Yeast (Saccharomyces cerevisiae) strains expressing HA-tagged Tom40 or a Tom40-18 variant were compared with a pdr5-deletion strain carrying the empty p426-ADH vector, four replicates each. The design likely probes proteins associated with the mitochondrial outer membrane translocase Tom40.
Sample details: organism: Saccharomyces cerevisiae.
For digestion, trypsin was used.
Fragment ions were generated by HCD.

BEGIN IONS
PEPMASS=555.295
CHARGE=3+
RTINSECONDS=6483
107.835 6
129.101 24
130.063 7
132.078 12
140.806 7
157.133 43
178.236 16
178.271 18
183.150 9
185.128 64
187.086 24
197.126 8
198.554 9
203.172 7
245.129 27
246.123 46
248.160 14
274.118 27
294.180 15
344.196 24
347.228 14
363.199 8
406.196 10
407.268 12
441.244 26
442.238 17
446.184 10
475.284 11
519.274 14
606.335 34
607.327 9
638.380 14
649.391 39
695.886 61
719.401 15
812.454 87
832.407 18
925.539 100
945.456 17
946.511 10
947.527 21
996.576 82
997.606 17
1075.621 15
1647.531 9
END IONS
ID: SWDSLKDLIMQVTK
How sure: confident
Mods: none; Chemical formula: C74H122N18O23S; Calculated mass: 1662.8651 Da; Share of listed intensity explained: 29%; Cleavages seen: 9 of 13; Neutral mass: 1662.863 Da; Order not fixed by the main ion series: S1-W2, S4-L5, D7-L8, T13-K14
Ion assignments: y2 248.160 | y3 347.228 | y4 475.284 | y5 606.335 | y6 719.401 | y8 947.527 | y9 1075.621 | y11++ 638.380 | y12++ 695.886 | b2 274.118 | b8 945.456 | y1-H2O 129.101 | a2 246.123